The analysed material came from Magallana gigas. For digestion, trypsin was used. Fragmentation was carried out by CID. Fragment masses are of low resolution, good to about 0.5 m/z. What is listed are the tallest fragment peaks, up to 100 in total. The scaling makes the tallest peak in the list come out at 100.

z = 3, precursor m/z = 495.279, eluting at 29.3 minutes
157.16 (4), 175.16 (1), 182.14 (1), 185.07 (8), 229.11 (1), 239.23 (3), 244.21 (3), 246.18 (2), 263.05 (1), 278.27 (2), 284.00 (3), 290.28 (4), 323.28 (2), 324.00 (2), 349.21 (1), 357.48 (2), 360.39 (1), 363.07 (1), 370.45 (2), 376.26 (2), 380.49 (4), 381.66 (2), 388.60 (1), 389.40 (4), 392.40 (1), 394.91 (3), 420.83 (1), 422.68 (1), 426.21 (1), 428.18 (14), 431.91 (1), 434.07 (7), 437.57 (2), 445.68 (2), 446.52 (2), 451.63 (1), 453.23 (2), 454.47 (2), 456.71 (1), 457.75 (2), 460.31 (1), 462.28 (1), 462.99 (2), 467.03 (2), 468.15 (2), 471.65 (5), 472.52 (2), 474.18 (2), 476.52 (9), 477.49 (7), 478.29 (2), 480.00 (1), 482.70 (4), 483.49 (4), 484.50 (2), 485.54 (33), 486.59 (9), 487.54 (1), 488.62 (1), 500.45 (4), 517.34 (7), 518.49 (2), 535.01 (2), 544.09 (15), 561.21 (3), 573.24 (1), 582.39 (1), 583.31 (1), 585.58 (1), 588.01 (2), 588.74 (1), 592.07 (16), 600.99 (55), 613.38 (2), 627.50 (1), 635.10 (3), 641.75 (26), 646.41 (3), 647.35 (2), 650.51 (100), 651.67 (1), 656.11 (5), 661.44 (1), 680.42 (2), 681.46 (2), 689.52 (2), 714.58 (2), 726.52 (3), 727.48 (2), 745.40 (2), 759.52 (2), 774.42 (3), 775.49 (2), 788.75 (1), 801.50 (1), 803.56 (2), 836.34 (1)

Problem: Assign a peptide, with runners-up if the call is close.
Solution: ALVNSPTSPSNLKR 0.99

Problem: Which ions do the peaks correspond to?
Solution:
y12++ 650.51
y11++ 600.99
b5 485.54
y12-H2O++ or y12-NH3++ 641.75
y10++ 544.09
y12-H2O+++ 428.18
b5 isotope 486.59
b2 185.07
y9++ 500.45

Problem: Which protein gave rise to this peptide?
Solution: CD109 antigen (CGI_10023706, K1QTV1), residues 1873 to 1886 (shared; other genes: 1).

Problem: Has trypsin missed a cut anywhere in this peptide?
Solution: The sequence shows 1: after K13.